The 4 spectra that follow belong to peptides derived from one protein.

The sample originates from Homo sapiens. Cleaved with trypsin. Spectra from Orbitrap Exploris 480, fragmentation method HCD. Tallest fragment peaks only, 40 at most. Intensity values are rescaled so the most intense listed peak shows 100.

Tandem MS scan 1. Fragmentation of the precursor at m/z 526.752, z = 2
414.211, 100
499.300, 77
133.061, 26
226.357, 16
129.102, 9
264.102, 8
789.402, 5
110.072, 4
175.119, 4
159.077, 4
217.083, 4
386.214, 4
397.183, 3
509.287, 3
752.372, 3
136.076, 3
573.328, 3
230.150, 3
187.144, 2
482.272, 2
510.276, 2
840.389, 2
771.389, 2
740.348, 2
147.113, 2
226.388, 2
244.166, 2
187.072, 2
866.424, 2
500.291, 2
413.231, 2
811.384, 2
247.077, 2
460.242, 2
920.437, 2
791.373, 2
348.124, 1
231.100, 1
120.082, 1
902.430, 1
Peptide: TKTEISEMN (almost certain)
Annotated peaks: y1 (133.061), y2 (264.102), b2 (230.150), b4 (460.242), b5 (573.328), b7 (789.402), b8 (920.437), y2-17 (247.077), b7-18 (771.389), b8-18 (902.430)

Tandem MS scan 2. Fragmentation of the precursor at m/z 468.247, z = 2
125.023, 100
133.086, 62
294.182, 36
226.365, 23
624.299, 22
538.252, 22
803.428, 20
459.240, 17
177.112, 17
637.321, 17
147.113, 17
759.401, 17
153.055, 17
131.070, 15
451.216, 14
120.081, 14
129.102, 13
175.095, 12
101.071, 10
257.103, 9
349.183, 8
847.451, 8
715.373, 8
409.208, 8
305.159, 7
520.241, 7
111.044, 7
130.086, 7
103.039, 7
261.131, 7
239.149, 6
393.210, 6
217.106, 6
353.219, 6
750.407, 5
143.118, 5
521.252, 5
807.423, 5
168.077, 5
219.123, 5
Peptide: QGLVEDFK (almost certain)
Annotated peaks: y1 (147.113), y2 (294.182), y3 (409.208), y4 (538.252), y5 (637.321), y6 (750.407), y7 (807.423), y1-18 (129.102), y1-17 (130.086), y4-18 (520.241), b2-18 (168.077), b6-18 (624.299), a1 (101.071), prec-18^2 (459.240), imm(F) (120.081)

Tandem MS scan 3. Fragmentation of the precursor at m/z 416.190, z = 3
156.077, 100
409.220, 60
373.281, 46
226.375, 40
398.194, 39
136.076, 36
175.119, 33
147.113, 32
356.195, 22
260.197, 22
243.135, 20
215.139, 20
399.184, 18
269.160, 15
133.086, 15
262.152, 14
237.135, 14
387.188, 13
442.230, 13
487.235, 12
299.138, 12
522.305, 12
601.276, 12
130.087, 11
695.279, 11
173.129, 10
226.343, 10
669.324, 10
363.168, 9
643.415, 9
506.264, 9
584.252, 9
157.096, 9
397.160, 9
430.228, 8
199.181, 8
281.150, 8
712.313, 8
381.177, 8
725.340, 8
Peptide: LESGMQNMSIH (almost certain)
Annotated peaks: y1 (156.077), y2 (269.160), y3 (356.195), y4 (487.235), y5 (601.276), b2 (243.135), b4 (387.188), y5-17 (584.252), y6-17 (712.313), a2 (215.139)

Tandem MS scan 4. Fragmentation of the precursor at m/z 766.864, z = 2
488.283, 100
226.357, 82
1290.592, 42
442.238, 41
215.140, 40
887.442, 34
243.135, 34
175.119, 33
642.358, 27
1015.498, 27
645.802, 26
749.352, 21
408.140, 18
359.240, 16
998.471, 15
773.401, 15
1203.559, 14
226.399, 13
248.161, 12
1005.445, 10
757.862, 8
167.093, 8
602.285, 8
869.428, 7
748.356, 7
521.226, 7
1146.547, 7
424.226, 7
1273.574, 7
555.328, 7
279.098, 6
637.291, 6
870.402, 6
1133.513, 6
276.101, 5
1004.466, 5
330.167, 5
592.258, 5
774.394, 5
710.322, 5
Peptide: LESGMQNMSIH[Carbamidomethyl]TK (highly likely)
Annotated peaks: y2 (248.161), y3 (442.238), y4 (555.328), y5 (642.358), y6 (773.401), y7 (887.442), y8 (1015.498), y9 (1146.547), y10 (1203.559), y10^2 (602.285), y11 (1290.592), y11^2 (645.802), y12^2 (710.322), b2 (243.135), b3 (330.167), y3-18 (424.226), y7-18 (869.428), y8-17 (998.471), y11-17 (1273.574), y11-17^2 (637.291), a2 (215.140), prec-18^2 (757.862), int. SGM (276.101)

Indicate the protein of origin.
Keratin, type II cytoskeletal 8 (KRT8, P05787).

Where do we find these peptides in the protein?
QGLVEDFK (169-176), TKTEISEMN (303-311), LESGMQNMSIH (402-412), LESGMQNMSIHTK (402-414).

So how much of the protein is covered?
Coverage = 30/483 residues = 6%.